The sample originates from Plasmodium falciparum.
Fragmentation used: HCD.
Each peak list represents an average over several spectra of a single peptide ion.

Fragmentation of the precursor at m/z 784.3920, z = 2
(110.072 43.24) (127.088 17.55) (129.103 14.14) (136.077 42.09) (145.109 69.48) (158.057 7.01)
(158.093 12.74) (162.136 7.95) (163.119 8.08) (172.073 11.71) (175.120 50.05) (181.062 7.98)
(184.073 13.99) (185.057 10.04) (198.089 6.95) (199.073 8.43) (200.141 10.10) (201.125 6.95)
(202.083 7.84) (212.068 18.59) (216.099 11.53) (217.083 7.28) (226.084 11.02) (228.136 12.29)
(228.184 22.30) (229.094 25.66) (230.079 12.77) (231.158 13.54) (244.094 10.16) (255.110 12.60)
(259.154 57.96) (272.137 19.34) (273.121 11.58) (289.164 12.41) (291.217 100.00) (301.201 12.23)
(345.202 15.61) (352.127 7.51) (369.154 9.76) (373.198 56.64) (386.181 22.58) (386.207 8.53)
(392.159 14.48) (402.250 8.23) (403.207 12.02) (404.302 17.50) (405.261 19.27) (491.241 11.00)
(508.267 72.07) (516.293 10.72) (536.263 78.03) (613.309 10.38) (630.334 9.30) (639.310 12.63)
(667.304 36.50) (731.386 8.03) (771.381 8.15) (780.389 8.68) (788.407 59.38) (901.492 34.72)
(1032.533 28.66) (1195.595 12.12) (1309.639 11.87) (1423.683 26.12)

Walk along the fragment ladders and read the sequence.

The 2+ precursor ion, m/z 784.3920, has neutral mass 1566.769 Da.

y series | from C-terminus | start H2O + H+ (19.018):
y1 175.120: +156.102 = R
y2 289.164: +114.044 = N
y3 403.207: +114.043 = N
y4 516.293: +113.086 = L/I
y5 630.334: +114.041 = N
y6 731.386: +101.052 = T
y7 788.407: +57.021 = G
y8 901.492: +113.085 = L/I
y9 1032.533: +131.041 = M
y10 1195.595: +163.062 = Y
y11 1309.639: +114.044 = N
MH+ minus the last y ion: 258.14 = N with the terminal +144.10

b series from the N-terminal end, starting value H+ (1.007):
b1 259.154: +258.147 = N with the terminal +144.10
b2 373.198: +114.044 = N
b3 536.263: +163.065 = Y
b4 667.304: +131.041 = M
b5 780.389: +113.085 = L/I

For the matched peptide, [iTRAQ4plex]-NNYMIGTNINNR, the calculated mass is 1566.769 Da. The masses do not tell L from I, so that choice is not read from the ladders.

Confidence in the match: confident, 99%
Peak labels:
136.077: imm(Y)
145.109: tag ion
158.093: y1-NH3
175.120: y1
198.089: int TN-H2O
200.141: int NI-CO
216.099: int TN
228.136: int NI
229.094: int NN
231.158: a1
255.110: int GTN-H2O
259.154: b1
272.137: y2-NH3
273.121: int GTN
289.164: y2
345.202: a2
373.198: b2
386.181: y3-NH3
386.207: int IGTN
403.207: y3
508.267: a3
516.293: y4
536.263: b3
613.309: y5-NH3
630.334: y5
639.310: a4
667.304: b4
731.386: y6
771.381: y7-NH3
780.389: b5
788.407: y7
901.492: y8
1032.533: y9
1195.595: y10
1309.639: y11